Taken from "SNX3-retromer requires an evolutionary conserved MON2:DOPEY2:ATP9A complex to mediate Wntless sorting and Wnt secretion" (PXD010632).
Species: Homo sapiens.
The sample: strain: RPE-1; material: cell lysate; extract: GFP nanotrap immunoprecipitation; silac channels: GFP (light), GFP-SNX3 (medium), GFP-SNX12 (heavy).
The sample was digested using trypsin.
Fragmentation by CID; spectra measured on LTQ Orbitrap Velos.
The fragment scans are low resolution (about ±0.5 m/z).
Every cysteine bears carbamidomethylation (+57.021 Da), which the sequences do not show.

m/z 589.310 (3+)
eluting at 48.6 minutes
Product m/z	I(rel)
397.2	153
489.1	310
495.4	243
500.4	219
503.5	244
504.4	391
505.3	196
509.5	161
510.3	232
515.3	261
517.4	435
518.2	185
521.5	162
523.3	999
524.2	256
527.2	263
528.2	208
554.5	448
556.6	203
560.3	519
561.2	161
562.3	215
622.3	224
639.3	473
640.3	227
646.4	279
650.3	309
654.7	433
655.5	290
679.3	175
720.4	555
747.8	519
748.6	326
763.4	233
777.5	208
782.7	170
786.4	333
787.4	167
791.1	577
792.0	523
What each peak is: 523.3 [y5]; 679.3 [y7 +GV]; 654.7 [y12^2+]; 747.8 [y13^2+ +W]; 622.3 [y6 or b11^2+]; 524.2 [y5 iso1]
Sequences that fit:
1) SPSWQR(+6.02)PNQGVPSTGR(+6.02), 85%
2) other, 15%
Modified residues: a heavy SILAC label on R6 and a heavy SILAC label on R16
Calculated mass: 1764.9058 Da
Explained intensity: 21%
Cleavages seen: 4 of 15
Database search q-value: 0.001
Protein's organism: Homo sapiens
Neutral mass: 1764.908 Da
Stretches of unproven order: S1-S3, Q5-Q9, G10-V11, P12-R16